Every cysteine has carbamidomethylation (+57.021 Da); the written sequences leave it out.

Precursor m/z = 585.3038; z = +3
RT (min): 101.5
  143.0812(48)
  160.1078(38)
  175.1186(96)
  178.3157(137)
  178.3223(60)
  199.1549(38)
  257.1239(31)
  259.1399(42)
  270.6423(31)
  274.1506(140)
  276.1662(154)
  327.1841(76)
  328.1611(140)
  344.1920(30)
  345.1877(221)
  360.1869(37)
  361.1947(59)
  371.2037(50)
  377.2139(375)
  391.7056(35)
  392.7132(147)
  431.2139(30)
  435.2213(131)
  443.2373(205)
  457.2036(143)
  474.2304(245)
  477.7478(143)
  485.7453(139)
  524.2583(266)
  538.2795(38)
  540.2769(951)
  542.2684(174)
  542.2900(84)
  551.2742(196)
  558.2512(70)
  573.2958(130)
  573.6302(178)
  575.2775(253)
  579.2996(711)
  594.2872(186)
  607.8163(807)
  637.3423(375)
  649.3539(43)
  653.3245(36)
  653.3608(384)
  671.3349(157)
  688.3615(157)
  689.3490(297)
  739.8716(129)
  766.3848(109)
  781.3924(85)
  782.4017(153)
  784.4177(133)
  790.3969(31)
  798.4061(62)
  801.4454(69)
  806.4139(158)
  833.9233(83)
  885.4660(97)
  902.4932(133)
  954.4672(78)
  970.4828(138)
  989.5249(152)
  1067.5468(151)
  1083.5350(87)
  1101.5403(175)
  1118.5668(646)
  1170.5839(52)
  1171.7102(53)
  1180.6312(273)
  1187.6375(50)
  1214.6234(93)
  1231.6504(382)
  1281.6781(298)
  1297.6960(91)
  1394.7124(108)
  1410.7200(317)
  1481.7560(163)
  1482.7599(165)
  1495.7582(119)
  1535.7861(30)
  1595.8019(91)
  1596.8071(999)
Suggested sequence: AANAETILTSELYTTR
Chance of being right: 99%
PTMs: none | Monoisotopic mass: 1752.8894 Da | Precursor error: +0.1 ppm | Explained intensity: 78% | Bond coverage: 15 of 15 | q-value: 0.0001 | Order not shown by the fragments: none
Marked peaks: b2 143.0812, c2 160.1078, y1 175.1186, b3 257.1239, y2-NH3 259.1399, y4 2+ 270.6423, c3 274.1506, y2 276.1662, y5 2+ 327.1841, b4 328.1611, c4 345.1877, y3-NH3 360.1869, z3 361.1947, y3 377.2139, y6 2+ 391.7056, int(LTSE) 431.2139, y7 2+ 435.2213, b5 457.2036, c5 474.2304, y8 2+ 485.7453, z4 524.2583, y4 540.2769, y9 2+ 542.2900, b6 558.2512, c6 575.2775, precursor-H2O 3+ 579.2996, z5 637.3423, y11 2+ 649.3539, b7-H2O 653.3245, y5 653.3608, b7 671.3349, c7 688.3615, z6 766.3848, y6 782.4017, b8 784.4177, z14 2+ 798.4061, c8 801.4454, y14 2+ 806.4139, z15 2+ 833.9233, b9 885.4660, c9 902.4932, z8 954.4672, y8 970.4828, c10 989.5249, z9 1067.5468, b11-H2O 1083.5350, b11 1101.5403, c11 1118.5668, z10 1180.6312, b12 1214.6234, c12 1231.6504, z11 1281.6781, y11 1297.6960, c13 1394.7124, z12 1410.7200, z13 1481.7560, z13+H 1482.7599, c14 1495.7582, z14 1595.8019, c15 1596.8071

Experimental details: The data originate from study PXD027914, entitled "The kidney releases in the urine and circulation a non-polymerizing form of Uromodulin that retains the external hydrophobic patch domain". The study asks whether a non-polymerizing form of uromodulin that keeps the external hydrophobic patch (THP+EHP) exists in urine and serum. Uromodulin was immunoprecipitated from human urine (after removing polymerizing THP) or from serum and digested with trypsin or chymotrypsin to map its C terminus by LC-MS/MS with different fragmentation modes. Recorded for this sample: organism: Homo sapiens; method: Orbitrap Fusion Lumos, trypsin digest, EThcD. Protease: trypsin. Spectra were acquired by EThcD fragmentation.